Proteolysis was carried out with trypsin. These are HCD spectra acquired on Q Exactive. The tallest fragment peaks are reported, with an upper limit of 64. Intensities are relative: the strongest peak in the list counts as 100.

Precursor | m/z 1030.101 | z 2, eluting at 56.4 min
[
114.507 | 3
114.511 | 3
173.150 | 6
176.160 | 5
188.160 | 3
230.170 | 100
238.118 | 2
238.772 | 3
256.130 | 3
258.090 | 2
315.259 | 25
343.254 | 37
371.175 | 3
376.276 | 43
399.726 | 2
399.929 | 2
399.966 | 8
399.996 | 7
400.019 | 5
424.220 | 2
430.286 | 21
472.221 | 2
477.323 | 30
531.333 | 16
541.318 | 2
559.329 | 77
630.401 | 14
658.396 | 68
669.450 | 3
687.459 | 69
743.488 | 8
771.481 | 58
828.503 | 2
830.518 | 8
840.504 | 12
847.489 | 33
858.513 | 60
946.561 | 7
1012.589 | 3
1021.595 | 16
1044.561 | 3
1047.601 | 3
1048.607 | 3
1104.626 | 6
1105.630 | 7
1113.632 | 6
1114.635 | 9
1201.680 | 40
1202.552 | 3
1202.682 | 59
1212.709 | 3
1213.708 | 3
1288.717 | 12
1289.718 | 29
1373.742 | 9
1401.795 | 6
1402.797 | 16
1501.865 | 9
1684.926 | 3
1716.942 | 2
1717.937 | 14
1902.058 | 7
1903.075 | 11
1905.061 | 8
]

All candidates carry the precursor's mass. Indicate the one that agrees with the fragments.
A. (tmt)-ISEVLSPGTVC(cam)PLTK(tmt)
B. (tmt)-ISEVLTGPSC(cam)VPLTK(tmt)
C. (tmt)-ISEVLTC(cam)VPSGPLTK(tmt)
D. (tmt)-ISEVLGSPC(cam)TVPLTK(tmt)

Answer: A ((tmt)-ISEVLSPGTVC(cam)PLTK(tmt)). Ion types: b and y; matched: 20 for A, 13 for B, 11 for C and 14 for D.

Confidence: almost certain, 99%
Fragment matches: y1 = 376.276, y2 = 477.323, y4 = 687.459, y5 = 847.489, y6 = 946.561, y7 = 1047.601, y8 = 1104.626, y9 = 1201.680, y10 = 1288.717, y11 = 1401.795, y14 = 1716.942, b1 = 343.254, b2 = 430.286, b3 = 559.329, b4 = 658.396, b5 = 771.481, b6 = 858.513, b8 = 1012.589, b9 = 1113.632, b10 = 1212.709, y4-H2O = 669.450, b3-H2O = 541.318, b6-H2O = 840.504, a1 = 315.259, a3 = 531.333, a4 = 630.401, a5 = 743.488, a6 = 830.518, int. PGT-H2O = 238.118, int. PGT = 256.130, int. C(cam)P = 258.090, int. C(cam)PL = 371.175, int. C(cam)PLT = 472.221, whole tag = 230.170, y7 iso1 = 1048.607, y8 iso1 = 1105.630, y9 iso1 = 1202.682, b10 iso1 = 1213.708